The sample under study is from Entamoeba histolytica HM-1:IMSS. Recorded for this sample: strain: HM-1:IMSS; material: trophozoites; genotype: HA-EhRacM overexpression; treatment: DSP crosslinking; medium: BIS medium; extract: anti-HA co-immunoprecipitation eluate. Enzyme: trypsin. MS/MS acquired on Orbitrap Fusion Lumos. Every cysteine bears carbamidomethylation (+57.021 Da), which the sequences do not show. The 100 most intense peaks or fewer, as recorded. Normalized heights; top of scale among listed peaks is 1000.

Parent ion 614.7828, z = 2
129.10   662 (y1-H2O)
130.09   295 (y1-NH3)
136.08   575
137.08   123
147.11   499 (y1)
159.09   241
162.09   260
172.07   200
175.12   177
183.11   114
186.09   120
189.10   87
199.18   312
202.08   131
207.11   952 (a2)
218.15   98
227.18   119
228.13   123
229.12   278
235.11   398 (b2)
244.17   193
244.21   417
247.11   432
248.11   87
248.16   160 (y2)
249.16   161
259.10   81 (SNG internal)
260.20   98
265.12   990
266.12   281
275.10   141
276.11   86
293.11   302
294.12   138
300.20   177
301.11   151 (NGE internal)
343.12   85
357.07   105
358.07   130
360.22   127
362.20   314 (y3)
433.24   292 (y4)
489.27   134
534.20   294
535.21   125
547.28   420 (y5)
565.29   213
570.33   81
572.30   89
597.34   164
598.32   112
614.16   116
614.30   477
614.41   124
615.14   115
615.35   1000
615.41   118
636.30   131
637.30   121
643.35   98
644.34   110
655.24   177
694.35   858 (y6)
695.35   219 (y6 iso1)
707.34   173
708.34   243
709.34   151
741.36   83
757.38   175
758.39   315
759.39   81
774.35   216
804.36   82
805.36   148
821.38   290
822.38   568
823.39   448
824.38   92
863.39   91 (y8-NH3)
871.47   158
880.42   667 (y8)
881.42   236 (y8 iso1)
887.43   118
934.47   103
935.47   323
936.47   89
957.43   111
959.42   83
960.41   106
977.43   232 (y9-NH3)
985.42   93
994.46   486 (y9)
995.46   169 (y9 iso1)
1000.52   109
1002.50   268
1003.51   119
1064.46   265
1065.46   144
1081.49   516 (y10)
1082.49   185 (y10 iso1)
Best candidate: FSNGEFNANTK (confidence 99%)
Theoretical neutral mass: 1227.5520 Da | Precursor error: -0.8 ppm | Backbone bonds with an ion: 9 of 10 | Protein: Rab family GTPase (EHI_024680, A0A8U0WPH8) | Position in protein: 25-35 | Taxon: Entamoeba histolytica | Order taken from the database: G4-E5
Probably co-isolated: EYLNAM[Oxidation]ENVK, charge 2, m/z 613.79; its peaks: b2 293.11, y3 360.22, y4 489.27, y5 636.30, y6 707.34, y7 821.38, y8 934.47